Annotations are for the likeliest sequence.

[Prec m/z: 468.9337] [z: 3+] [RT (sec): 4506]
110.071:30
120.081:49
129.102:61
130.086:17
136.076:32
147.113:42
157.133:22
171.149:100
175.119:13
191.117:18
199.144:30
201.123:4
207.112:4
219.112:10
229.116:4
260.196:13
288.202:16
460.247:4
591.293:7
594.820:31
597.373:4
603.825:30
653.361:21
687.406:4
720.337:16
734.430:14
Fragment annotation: y1 +K = 147.113, y2 +L = 260.196, y5 +SHL = 597.373, y6 +H = 734.430, y10(2+) = 603.825, y11(2+) +V = 653.361, b2 +VV = 199.144, y1-H2O = 129.102, y1-NH3 = 130.086, y10-H2O(2+) = 594.820, a2 = 171.149, internal-VE-CO = 201.123, internal-VE = 229.116, imm. H = 110.071
Peptide: VVEETLHSHLLK
Match probability: 99%
Modifications: none
Elemental formula: C63H105N17O19
Precursor mass error: +1.4 ppm
Backbone bonds with an ion: 6 of 11
Organism: Pseudomonas putida
Measured neutral mass: 1403.779 Da
Order not fixed by the main ion series: E3-L6, S8-L10

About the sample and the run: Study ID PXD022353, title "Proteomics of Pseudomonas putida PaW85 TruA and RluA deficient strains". Origin (species): Pseudomonas putida KT2440. Sample conditions: strain: PaW85 (KT2440 isogenic); material: whole cells; genotype: wild type; medium: M9 glucose + casamino acids; time: mid-log phase. Cleavage enzyme: trypsin. Mass spectrometer used: LTQ Orbitrap XL.